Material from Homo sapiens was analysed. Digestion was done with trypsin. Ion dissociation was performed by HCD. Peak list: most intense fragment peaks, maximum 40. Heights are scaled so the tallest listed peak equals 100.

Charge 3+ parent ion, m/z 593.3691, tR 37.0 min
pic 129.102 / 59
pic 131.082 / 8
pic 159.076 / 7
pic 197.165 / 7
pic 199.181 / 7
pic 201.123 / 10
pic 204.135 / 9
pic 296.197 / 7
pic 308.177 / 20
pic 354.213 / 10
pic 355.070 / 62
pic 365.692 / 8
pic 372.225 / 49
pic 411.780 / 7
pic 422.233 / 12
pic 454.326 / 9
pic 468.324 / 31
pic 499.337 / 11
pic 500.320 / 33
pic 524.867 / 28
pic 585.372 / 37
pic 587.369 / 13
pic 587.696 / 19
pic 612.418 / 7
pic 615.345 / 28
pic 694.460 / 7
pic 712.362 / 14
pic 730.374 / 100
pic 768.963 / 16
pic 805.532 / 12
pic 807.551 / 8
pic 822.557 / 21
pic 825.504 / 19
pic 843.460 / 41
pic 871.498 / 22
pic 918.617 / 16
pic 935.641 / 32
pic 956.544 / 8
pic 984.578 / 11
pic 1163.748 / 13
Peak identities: y2 +GK = 204.135 | y4 +PA = 372.225 | y5 +K = 500.320 | y6 +D = 615.345 | y6^2 = 308.177 | y7 +N(+0.98) = 730.374 | y7^2 = 365.692 | y8 +L = 843.460 | y8^2 = 422.233 | y9 +L = 956.544 | y14^2 = 768.963 | y15^2 +I = 825.504 | b4 = 499.337 | b7 +PLL = 822.557 | b7^2 = 411.780 | b8 +L = 935.641 | b8^2 = 468.324 | b9^2 +L = 524.867 | b10 +N(+0.98) = 1163.748 | y1-18 = 129.102 | y4-18 = 354.213 | y7-18 = 712.362 | b7-17 = 805.532 | b8-17 = 918.617 | p-18^3 = 587.369 | p-17^3 = 587.696
Peptide call: KITRPLLLLN(+0.98)DKPAGK
Estimated confidence: 99%
Mods: deamidation on N10 | Molecular formula: C81H144N22O22 | Monoisotopic mass: 1777.0826 Da | Precursor mass error: +1.6 ppm | Explained intensity: 75% | Source protein: Copine-2 (CPNE2, Q96FN4) | Location: 126-141 | Species: Homo sapiens | Observed mass: 1777.085 Da | Order not shown by the fragments: T3-R4, P5-L7, P13-A14, G15-K16